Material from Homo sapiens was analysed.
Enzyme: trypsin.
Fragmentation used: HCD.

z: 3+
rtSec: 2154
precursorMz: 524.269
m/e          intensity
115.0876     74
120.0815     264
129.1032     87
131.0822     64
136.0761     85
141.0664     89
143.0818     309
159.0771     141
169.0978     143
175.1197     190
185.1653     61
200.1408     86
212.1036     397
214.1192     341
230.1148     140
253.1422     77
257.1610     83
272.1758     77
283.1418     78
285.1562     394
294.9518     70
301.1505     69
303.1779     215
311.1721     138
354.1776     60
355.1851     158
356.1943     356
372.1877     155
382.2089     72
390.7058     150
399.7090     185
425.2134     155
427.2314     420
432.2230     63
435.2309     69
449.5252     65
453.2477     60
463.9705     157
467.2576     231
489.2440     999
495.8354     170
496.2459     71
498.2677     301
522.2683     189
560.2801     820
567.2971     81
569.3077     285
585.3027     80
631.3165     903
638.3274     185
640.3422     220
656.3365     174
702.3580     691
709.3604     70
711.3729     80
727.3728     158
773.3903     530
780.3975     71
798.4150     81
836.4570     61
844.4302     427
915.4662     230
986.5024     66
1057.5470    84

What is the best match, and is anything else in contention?
#1 GTAAAAAAAAAAAAAGEGAR: almost certain

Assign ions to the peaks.
115.0876: int(AA-CO), 131.0822: a2, 141.0664: b2-H2O, 143.0818: int(AA), 159.0771: b2, 175.1197: y1, 212.1036: b3-H2O, 214.1192: int(AAA), 230.1148: b3, 283.1418: b4-H2O, 285.1562: int(AAAA), 301.1505: b4, 303.1779: y3, 354.1776: b5-H2O, 372.1877: b5, 425.2134: b6-H2O, 432.2230: y4, 489.2440: y5, 496.2459: b7-H2O, 560.2801: y6, 567.2971: b8-H2O, 585.3027: b8, 631.3165: y7, 638.3274: b9-H2O, 656.3365: b9, 702.3580: y8, 709.3604: b10-H2O, 727.3728: b10, 773.3903: y9, 780.3975: b11-H2O, 798.4150: b11, 844.4302: y10, 915.4662: y11, 986.5024: y12, 1057.5470: y13

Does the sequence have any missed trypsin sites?
No missed sites.